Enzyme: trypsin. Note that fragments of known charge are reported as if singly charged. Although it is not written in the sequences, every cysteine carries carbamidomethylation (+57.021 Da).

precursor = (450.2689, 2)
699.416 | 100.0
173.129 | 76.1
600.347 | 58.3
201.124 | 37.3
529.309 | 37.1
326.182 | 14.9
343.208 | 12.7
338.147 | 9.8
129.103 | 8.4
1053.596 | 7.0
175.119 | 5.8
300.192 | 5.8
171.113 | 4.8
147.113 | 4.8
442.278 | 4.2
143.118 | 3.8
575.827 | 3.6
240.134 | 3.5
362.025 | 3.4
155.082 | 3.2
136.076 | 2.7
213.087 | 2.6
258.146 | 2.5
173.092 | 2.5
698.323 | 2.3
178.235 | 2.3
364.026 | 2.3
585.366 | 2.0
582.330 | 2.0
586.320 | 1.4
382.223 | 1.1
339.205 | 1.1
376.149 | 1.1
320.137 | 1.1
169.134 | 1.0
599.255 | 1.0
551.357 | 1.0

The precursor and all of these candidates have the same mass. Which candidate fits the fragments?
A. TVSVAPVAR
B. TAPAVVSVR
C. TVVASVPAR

C, i.e. TVVASVPAR.

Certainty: near certain, 99%
Peak assignments:
int. VA-CO: 143.118
int. VA: 171.113
a2: 173.129
y1: 175.119
b2: 201.124
int. VAS-H2O: 240.134
int. VAS: 258.146
b3: 300.192
y3-NH3: 326.182
y3: 343.208
y4: 442.278
y5: 529.309
y6-H2O: 582.330
y6: 600.347
y7: 699.416